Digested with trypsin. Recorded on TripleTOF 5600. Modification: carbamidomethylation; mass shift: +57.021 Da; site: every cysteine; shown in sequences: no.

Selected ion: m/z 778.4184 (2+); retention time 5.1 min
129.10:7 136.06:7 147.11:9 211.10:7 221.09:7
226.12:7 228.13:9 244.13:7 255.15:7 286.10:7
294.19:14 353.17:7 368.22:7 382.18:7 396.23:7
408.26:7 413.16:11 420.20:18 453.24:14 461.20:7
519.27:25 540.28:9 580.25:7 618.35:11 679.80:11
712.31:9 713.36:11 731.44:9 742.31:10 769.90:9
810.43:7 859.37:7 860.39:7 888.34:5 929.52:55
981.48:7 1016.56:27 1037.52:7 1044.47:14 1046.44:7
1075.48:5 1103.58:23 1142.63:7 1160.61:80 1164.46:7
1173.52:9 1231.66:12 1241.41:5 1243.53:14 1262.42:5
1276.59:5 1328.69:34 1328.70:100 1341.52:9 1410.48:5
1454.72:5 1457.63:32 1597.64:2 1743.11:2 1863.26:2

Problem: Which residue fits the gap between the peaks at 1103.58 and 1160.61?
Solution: The residue mass of glycine (G) is 57.02, which matches the gap of 57.03.

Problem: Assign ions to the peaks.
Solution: {"y1": 147.11, "y5": 519.27, "y6": 618.35, "y7": 731.44, "y9": 929.52, "y10": 1016.56, "y11": 1103.58, "y12": 1160.61, "y13": 1231.66, "y14": 1328.70, "b2": 228.13, "b4": 396.23, "b5": 453.24, "b6": 540.28, "y1-H2O": 129.10, "y15-NH3++": 713.36, "b2-NH3": 211.10, "precursor-NH3++": 769.90, "internal PAG": 226.12}

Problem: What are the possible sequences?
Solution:
1) LNPAGSSPTLVVGSEK: near certain, 99%

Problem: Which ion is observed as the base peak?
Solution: That peak, m/z 1328.70, is y14: the last 14 residues (PAGSSPTLVVGSEK), charge 1+.

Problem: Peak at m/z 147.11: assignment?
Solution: The m/z 147.11 peak is y1, meaning the last residue (K), charge 1+.

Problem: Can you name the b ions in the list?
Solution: b2, b4, b5 and b6.

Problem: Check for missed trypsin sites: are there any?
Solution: Count: 0.